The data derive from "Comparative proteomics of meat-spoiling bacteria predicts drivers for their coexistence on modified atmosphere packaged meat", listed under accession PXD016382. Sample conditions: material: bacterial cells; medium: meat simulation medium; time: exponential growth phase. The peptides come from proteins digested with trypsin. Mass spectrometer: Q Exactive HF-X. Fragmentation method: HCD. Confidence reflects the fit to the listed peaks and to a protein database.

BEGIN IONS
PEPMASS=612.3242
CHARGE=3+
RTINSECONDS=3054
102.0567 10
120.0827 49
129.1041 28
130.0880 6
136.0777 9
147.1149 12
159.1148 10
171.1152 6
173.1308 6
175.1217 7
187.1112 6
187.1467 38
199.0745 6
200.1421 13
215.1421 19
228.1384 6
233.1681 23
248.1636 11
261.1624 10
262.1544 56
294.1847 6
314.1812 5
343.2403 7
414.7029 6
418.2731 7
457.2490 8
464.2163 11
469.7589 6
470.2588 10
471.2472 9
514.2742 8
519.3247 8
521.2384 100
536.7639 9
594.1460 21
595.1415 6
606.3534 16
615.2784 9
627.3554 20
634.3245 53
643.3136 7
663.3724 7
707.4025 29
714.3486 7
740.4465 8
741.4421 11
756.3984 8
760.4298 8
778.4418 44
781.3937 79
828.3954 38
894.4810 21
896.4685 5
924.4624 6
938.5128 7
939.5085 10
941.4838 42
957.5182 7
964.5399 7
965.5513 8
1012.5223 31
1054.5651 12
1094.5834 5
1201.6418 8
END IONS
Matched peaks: 175.1217 y(1); 262.1544 y(2); 464.2163 y(4); 521.2384 y(5); 634.3245 y(6); 781.3937 y(7); 894.4810 y(8); 200.1421 b(2); 615.2784 b(6); 714.3486 b(7); 828.3954 b(8); 414.7029 b(8)(2+); 941.4838 b(9); 471.2472 b(9)(2+); 1054.5651 b(10); 1201.6418 b(11); 924.4624 b(9)-NH3; 171.1152 internal-IG; 228.1384 internal-NI; 233.1681 internal-LF-CO; 261.1624 internal-LF; 120.0827 imm. F
Best hit: AKDANDVNILFIGSDSR
Confidence: very high
Modified residues: none | Molecular formula: C78H127N23O28 | Monoisotopic mass: 1833.9221 Da | Bonds covered: 11 of 16 | Precursor neutral mass: 1833.951 Da | Order not shown by the fragments: A1-K2, D3-D6, S14-D15
Probably mixed in: ANKAELIESVATSTGLTK, charge 3, m/z 611.68; its peaks: 147.1149 y(1); 248.1636 y(2); 418.2731 y(4); 519.3247 y(5); 606.3534 y(6); 627.3554 b(6); 707.4025 y(7); 778.4418 y(8); 964.5399 y(10)